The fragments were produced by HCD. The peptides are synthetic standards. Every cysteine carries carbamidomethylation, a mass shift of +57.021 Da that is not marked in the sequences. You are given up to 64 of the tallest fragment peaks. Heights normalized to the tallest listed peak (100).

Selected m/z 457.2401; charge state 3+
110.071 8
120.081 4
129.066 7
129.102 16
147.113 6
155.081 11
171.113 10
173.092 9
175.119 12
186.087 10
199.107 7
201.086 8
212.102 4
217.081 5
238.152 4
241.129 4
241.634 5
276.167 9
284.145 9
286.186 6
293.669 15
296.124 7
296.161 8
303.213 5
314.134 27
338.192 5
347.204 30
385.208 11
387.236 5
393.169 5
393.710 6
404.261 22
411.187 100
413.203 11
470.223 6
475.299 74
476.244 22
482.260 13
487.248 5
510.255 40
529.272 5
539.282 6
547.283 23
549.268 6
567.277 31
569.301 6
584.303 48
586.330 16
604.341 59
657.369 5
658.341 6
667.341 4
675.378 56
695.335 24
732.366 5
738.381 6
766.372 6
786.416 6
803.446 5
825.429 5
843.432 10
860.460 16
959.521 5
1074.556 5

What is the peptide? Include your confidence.
PPTDVGQAEATRK, 0.99

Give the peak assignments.
129.102: y1-H2O
147.113: y1
155.081: internal AT-H2O
171.113: internal PT-CO
173.092: internal AT
186.087: internal GQ
199.107: internal PT
201.086: internal AE
217.081: internal TD
238.152: y4 2+
286.186: y2-NH3
293.669: y5-H2O 2+
296.124: internal PTD-H2O
296.161: b3
303.213: y2
314.134: internal PTD
338.192: y6 2+
387.236: y3-NH3
393.710: y7-NH3 2+
404.261: y3
411.187: b4
413.203: internal PTDV
470.223: internal PTDVG
475.299: y4
482.260: a5
510.255: b5
529.272: y10-NH3 2+
539.282: a6
549.268: b6-H2O
567.277: b6
586.330: y5-H2O
604.341: y5
657.369: y6-H2O
667.341: a7
675.378: y6
695.335: b7
738.381: a8
766.372: b8
786.416: y7-NH3
843.432: y8-NH3
860.460: y8
959.521: y9
1074.556: y10

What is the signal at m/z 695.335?
m/z 695.335 is b7: the first 7 residues (PPTDVGQ), charge 1+.

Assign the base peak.
m/z 411.187 corresponds to b4, i.e. the first 4 residues (PPTD), charge 1+.

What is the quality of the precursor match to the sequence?
That is an error of -0.9 ppm, since the calculated m/z is 457.2405.